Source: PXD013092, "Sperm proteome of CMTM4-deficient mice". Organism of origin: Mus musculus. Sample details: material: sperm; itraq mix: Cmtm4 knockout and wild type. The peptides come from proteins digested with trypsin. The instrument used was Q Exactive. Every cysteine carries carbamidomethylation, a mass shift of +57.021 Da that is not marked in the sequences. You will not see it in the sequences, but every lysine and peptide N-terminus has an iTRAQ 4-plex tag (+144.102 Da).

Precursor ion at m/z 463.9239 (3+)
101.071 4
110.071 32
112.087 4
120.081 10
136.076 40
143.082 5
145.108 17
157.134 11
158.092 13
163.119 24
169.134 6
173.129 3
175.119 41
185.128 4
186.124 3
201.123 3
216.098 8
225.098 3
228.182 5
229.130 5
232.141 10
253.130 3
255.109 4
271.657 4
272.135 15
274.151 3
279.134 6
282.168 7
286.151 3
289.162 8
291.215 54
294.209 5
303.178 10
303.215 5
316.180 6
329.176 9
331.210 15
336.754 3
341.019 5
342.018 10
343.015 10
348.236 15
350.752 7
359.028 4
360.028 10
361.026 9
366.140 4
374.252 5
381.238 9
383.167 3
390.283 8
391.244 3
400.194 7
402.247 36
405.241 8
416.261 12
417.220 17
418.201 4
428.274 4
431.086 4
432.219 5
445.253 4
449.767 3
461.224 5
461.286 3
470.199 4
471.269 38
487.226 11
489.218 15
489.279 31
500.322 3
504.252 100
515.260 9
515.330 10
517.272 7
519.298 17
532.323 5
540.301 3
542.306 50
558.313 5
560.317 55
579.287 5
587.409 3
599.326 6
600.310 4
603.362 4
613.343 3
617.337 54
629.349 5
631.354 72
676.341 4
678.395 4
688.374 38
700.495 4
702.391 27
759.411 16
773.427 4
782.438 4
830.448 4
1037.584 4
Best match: SVASAAAALSQNR (confidence 0.99)
Chemical formula: C54[13C]3H100N19[15N]O20; Share of listed intensity explained: 60%; Bond coverage: 12 of 12; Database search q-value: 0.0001; Taxon: Mus musculus; Observed mass: 1388.750 Da; Cleavage: one end was not made by the enzyme; Order not shown by the fragments: none
Marked peaks:
y1	175.119
y2	289.162
y3	417.220
y4	504.252
y5	617.337
y6	688.374
y7	759.411
y8	830.448
b1	232.141
b2	331.210
b3	402.247
b4	489.279
b5	560.317
b6	631.354
b7	702.391
b8	773.427
y1-17	158.092
y2-17	272.135
y3-17	400.194
y4-17	487.226
y5-18	599.326
y5-17	600.310
b4-18	471.269
b5-18	542.306
b6-18	613.343
a2	303.215
a3	374.252
a4	461.286
a5	532.323
a6	603.362
internal-AA	143.082
internal-AL-28	157.134
internal-LS-28	173.129
internal-AL	185.128
internal-LS	201.123
internal-SQ	216.098
Imm-Q	101.071
Imm-R-17	112.087
tag ion	145.108